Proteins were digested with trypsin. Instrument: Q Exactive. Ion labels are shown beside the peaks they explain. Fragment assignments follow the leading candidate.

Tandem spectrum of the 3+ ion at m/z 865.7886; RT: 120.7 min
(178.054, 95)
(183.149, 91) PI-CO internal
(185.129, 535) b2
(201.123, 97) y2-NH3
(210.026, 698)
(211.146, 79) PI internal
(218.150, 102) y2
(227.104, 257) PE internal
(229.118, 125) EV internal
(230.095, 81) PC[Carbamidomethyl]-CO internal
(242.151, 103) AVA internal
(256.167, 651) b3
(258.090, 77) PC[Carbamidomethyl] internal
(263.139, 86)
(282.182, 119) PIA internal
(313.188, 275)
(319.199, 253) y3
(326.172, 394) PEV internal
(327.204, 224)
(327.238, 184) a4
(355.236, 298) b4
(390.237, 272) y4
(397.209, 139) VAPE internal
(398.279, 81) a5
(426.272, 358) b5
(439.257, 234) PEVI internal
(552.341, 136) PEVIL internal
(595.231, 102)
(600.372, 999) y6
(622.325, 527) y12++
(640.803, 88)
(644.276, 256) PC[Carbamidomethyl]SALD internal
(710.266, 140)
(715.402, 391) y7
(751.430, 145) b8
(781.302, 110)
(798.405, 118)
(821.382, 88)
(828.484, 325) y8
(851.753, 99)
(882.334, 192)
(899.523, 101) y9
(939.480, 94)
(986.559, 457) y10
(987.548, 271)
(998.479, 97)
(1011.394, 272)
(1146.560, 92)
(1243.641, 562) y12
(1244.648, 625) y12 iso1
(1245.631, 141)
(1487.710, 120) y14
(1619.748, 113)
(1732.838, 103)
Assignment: AIAVAPEVILMDEPC[Carbamidomethyl]SALDPIATAK 99%
Chemical formula: C114H191N27O37S2
Error: +4.0 ppm
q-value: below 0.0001